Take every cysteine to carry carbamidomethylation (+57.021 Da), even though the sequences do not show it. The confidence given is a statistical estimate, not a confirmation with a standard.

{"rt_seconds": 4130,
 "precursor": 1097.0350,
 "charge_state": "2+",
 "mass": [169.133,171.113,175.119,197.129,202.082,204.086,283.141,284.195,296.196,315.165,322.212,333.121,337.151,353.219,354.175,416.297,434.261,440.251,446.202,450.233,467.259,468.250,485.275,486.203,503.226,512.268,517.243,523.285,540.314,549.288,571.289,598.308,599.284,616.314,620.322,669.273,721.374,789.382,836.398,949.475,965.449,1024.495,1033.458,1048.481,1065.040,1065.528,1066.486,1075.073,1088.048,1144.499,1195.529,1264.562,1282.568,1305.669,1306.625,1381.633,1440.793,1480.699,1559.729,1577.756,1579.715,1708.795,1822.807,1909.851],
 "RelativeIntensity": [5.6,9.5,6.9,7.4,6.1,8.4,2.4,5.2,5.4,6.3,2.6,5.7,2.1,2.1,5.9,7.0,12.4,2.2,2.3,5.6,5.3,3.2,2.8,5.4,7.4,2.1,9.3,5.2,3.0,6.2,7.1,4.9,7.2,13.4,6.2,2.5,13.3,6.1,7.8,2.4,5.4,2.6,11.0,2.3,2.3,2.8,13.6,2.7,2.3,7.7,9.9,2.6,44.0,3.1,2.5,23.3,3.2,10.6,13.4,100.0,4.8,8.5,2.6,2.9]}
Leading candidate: VALSNMPVVSETEDTADSSLK (confidence 0.99)
Formula: C91H153N23O37S
Calculated monoisotopic mass: 2192.0518 Da
Precursor mass error: +1.6 ppm
Matched intensity: 74%
Cleavages seen: 15 of 20
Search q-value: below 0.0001
From protein: Aminopeptidase (DPMN_188354, A0A9D4DQQ9)
Taxon: Dreissena polymorpha
Order not shown by the fragments: V1-A2, S4-N5, S18-K21
Fragment matches: 169.133 is PV-CO internal, 171.113 is b2+, 197.129 is PV internal, 202.082 is SN internal, 284.195 is b3+, 296.196 is PVV internal, 315.165 is LSN internal, 333.121 is SNM internal, 353.219 is b4-H2O+, 434.261 is y4+, 467.259 is b5-H2O+, 468.250 is b5-NH3+, 485.275 is b5+, 512.268 is PVVSE internal, 549.288 is y5+, 598.308 is b6-H2O+, 599.284 is b6-NH3+, 616.314 is b6+, 620.322 is y6+, 721.374 is y7+, 789.382 is y15++, 836.398 is y8+, 965.449 is y9+, 1048.481 is y10-H2O+, 1066.486 is y10+, 1195.529 is y11+, 1264.562 is y12-H2O+, 1282.568 is y12+, 1381.633 is y13+, 1480.699 is y14+, 1559.729 is y15-H2O+, 1577.756 is y15+, 1708.795 is y16+, 1909.851 is y18+

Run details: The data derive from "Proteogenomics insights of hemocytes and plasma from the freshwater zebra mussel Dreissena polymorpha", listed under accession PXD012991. Taxonomy: Dreissena polymorpha. The protein sample was treated with trypsin for digestion. The peptides were measured on Q Exactive.